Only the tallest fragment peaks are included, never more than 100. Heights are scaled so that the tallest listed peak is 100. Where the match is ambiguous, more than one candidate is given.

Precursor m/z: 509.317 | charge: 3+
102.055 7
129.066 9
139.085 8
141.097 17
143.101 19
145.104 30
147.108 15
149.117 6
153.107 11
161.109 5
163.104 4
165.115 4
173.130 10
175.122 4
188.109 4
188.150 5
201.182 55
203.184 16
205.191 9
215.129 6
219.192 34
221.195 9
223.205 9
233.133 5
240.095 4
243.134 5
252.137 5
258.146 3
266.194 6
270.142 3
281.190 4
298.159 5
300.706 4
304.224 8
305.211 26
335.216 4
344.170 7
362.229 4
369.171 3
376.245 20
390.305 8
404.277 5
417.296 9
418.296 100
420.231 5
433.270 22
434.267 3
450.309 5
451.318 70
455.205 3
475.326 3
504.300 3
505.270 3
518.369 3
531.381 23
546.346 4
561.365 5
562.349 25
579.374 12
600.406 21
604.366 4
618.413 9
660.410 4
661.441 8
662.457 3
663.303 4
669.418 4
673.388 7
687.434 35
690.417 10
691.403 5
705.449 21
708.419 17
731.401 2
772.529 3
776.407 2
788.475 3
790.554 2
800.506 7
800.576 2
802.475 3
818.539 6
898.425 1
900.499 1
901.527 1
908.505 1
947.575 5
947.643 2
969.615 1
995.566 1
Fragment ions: y1+ 451.318, y2+ 579.374, y3+ 708.419, y6+ 995.566, b1+ 418.296, b2+ 531.381, b3+ 618.413, b4+ 705.449, b6+ 947.575, y2-H2O+ 561.365, y2-NH3+ 562.349, b3-H2O+ 600.406, b4-H2O+ 687.434, a1+ 390.305, internal-IE 243.134, E immonium 102.055, tag ion 305.211
Putative IDs:
  [+304.2054]-IISSIEQK[+304.2054] (secure, 99%)
PTMs: an iTRAQ 8-plex tag on the N-terminus and an iTRAQ 8-plex tag on K8; Chemical formula: C54[13C]14H120N16[15N]2O20; Bond coverage: 7 of 7; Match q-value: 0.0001; Protein's organism: Homo sapiens

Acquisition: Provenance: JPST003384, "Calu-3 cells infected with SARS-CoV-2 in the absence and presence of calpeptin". The sample originates from Homo sapiens. Proteolysis: trypsin. Mass spectrometer used: TripleTOF 5600.